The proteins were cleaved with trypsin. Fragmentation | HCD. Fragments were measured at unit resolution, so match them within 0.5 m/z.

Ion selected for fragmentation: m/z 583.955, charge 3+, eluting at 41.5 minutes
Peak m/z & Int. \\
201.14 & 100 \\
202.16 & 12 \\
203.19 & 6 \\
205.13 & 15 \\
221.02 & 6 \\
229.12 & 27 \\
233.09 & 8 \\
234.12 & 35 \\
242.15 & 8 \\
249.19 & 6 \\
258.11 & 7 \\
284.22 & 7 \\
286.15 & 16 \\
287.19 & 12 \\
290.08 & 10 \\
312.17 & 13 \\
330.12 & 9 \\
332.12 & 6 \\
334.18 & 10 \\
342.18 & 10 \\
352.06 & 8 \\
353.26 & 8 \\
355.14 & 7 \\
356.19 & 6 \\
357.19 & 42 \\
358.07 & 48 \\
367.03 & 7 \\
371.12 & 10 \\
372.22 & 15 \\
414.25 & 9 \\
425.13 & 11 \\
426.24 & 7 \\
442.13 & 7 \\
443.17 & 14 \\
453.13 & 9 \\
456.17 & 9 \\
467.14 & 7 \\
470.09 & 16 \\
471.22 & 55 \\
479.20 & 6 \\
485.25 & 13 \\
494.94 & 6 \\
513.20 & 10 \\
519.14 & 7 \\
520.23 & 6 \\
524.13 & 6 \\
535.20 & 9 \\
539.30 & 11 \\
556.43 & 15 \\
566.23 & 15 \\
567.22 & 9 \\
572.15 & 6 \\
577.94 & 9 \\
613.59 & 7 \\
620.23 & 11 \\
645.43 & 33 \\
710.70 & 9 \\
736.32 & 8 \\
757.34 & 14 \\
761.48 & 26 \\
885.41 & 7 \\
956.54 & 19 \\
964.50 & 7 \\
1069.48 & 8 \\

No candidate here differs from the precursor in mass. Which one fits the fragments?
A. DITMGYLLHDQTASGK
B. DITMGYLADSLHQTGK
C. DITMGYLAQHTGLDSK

Final answer: C, DITMGYLAQHTGLDSK.

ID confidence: near certain
Fragment assignments: 201.14 = a2, 229.12 = b2, 234.12 = y2, 312.17 = b3-H2O, 330.12 = b3, 332.12 = y3-NH3, 357.19 = y10³⁺, 443.17 = y8²⁺ or b4-H2O, 479.20 = y9²⁺, 519.14 = y5, 535.20 = y10²⁺, 566.23 = b10²⁺, 577.94 = prec-H2O³⁺, 620.23 = y6, 645.43 = y12²⁺, 710.70 = y13²⁺, 757.34 = y7, 761.48 = y14²⁺, 885.41 = y8, 956.54 = y9, 1069.48 = y10